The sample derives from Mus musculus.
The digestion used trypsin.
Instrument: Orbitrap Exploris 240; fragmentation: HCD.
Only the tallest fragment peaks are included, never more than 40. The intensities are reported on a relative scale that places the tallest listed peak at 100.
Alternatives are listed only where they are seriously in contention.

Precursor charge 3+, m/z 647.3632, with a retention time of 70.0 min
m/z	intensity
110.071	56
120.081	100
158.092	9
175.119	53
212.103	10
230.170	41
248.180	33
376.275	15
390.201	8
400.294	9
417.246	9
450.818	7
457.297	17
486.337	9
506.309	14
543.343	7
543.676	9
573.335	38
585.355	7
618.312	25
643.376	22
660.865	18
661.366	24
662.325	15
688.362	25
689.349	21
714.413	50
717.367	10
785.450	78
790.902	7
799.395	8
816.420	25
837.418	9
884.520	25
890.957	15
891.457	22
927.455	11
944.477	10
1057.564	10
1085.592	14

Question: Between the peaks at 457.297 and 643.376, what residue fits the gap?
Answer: The step is 186.079; tryptophan (W) has residue mass 186.079 and matches it.

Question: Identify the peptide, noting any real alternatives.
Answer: (+229.16)-NLWAAVLQQNGVLER [0.90]

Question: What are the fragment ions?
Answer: y1 175.119, y3 417.246, y5 573.335, b2 457.297, b3 643.376, b4 714.413, b5 785.450, b6 884.520, y1-NH3 158.092, cleaved tag 230.170

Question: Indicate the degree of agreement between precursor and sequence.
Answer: The mass error is -8.5 ppm, as the calculated m/z is 647.3687.